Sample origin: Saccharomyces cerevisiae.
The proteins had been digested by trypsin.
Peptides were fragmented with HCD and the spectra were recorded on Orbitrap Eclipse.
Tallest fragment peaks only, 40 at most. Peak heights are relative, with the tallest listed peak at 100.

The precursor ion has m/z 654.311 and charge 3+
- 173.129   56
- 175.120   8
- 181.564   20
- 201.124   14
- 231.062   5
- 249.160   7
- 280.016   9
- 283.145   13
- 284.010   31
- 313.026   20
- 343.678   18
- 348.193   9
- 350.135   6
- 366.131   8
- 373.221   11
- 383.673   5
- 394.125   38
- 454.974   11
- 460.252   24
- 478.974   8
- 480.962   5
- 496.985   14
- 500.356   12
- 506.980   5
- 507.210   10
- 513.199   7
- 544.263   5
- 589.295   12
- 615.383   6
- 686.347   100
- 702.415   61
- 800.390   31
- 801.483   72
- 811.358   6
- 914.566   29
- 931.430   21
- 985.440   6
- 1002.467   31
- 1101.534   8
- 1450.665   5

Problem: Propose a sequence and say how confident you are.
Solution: SIFYSDFVAMNPESPTR, probability 99%

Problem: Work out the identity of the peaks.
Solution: 175.120 (y1); 373.221 (y3); 460.252 (y4); 589.295 (y5); 686.347 (y6); 343.678 (y6^2); 800.390 (y7); 931.430 (y8); 1002.467 (y9); 1101.534 (y10); 1450.665 (y13); 201.124 (b2); 348.193 (b3); 985.440 (y9-NH3); 173.129 (a2); 350.135 (int SDF); 366.131 (int YSD); 513.199 (int FYSD)

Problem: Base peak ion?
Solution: m/z 686.347: y6, the last 6 residues (PESPTR), charge 1+.

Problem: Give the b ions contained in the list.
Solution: b2 and b3.

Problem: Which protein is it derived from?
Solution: Clustered mitochondria protein 1 (CLU1, Q03690), residues 403 to 419.

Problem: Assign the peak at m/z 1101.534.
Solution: m/z 1101.534 is labelled y10, which refers to the last 10 residues (VAMNPESPTR), charge 1+.